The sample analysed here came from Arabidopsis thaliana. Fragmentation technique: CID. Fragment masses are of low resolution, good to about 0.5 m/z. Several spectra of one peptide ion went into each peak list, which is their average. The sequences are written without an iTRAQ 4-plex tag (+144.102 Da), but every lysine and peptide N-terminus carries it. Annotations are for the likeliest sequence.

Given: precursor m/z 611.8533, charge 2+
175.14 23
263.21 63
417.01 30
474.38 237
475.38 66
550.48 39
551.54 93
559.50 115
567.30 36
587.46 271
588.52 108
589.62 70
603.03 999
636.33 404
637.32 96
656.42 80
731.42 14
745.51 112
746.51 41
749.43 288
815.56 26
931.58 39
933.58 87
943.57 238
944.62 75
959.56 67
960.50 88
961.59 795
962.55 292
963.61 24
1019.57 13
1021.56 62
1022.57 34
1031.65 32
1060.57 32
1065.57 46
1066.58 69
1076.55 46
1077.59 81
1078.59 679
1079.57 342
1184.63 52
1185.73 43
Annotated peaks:
m/z 603.03: p-H2O++
m/z 961.59: b7
m/z 636.33: y6
m/z 962.55: b7 isotope
m/z 749.43: y7
m/z 587.46: b3
m/z 943.57: b7-H2O
m/z 474.38: b2
m/z 559.50: a3
m/z 745.51: b5
m/z 588.52: b3 isotope
m/z 637.32: y6 isotope
m/z 933.58: a7
m/z 656.42: b4-H2O
m/z 475.38: b2 isotope
m/z 1021.56: y8
m/z 746.51: b5 isotope
m/z 1022.57: y8 isotope
m/z 1031.65: b8-NH3
m/z 815.56: b6-NH3
m/z 175.14: y1
m/z 731.42: y7-H2O
Possible peptides:
1. GKISASESR (high, 99%)
PTMs: only the fixed ones | Formula: C45[13C]6H91N15[15N]2O17 | Intensity explained: 69% | Backbone bonds with an ion: 6 of 8 | Protein: ATP synthase subunit alpha, chloroplastic (atpA, P56757) | Organism: Arabidopsis thaliana | Order not shown by the fragments: S4-A5, S6-E7